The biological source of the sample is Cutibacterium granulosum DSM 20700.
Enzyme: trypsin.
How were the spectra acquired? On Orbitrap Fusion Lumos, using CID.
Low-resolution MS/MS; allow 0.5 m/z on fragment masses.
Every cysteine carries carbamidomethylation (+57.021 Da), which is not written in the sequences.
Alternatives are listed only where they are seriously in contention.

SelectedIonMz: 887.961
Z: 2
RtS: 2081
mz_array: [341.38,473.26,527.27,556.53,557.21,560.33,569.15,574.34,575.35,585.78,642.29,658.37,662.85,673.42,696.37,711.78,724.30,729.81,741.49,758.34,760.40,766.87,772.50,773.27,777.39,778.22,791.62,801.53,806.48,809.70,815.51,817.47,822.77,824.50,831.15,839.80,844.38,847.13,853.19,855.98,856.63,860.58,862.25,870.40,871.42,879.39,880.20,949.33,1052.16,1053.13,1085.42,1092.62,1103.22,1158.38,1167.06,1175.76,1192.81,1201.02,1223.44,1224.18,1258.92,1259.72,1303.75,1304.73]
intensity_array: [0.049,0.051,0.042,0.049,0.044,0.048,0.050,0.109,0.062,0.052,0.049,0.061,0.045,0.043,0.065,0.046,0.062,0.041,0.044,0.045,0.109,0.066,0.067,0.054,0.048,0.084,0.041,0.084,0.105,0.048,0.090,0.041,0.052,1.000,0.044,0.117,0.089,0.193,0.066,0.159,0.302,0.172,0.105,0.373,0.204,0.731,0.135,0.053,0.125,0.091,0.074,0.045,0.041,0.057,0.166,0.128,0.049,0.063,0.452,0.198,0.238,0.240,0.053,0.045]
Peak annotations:
473.26: y4
574.34: y5
673.42: y6
696.37: b6-H2O
801.53: y7
879.39: prec-H2O++
1085.42: b9-NH3
1175.76: y10
1303.75: y11
1304.73: y11 isotope
Sequences that fit: {"ENLDKNLM[+15.9949]QVTALNR": "99%"}
Chemical formula: C73H127N23O26S
Cleavages seen: 6 of 14
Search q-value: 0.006
Source protein: Fumarate hydratase class II (fumC, U1FE75)
Protein positions: 402-416
Protein's organism: Cutibacterium granulosum
Precursor neutral mass: 1773.907 Da
Order not shown by the fragments: E1-D4, N6-M8, A12-R15